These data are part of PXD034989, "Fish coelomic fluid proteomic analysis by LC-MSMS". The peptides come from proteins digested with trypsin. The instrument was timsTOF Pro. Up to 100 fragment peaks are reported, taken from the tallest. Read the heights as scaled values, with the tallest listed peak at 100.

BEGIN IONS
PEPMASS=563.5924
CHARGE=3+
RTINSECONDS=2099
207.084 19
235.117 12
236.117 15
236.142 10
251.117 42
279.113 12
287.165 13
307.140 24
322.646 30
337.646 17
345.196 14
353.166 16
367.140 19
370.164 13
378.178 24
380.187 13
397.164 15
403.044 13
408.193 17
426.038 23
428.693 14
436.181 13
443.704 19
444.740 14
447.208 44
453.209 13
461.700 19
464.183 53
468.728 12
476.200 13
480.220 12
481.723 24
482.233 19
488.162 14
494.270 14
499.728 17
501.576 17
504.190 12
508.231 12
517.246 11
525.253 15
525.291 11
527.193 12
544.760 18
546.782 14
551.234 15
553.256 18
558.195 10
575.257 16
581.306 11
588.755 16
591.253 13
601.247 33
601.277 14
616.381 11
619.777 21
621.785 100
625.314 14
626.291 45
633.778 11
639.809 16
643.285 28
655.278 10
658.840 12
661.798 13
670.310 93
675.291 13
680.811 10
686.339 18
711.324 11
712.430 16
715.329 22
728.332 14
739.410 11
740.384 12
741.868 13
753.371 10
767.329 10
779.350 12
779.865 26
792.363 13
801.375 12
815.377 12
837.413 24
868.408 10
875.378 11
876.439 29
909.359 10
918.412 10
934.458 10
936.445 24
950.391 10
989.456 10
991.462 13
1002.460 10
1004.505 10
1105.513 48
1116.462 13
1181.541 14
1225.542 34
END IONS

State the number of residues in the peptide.
The peptide has 14 residues.

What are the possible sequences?
1. MFAPHNDHITFAC[Carbamidomethyl]K: confident, 99%

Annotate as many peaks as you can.
307.14 -> y2, 378.18 -> y3, 525.25 -> y4, 626.29 -> y5, 876.44 -> y7, 991.46 -> y8, 1105.51 -> y9, 553.26 -> y9++, 621.79 -> y10++, 670.31 -> y11++, 279.11 -> b2, 447.21 -> b4, 950.39 -> b8, 508.23 -> y4-NH3, 1225.54 -> y10-NH3, 661.80 -> y11-NH3++, 251.12 -> a2, 464.18 -> int PHND, 480.22 -> int NDHI, 504.19 -> int HNDH, 601.25 -> int PHNDH

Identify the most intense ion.
The ion observed at m/z 621.785 is y10++. It represents the last 10 residues (HNDHITFACK), charge 2+.

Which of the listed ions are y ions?
y2, y3, y4, y5, y7, y8, y9, y10 and y11.

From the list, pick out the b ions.
b2, b4 and b8.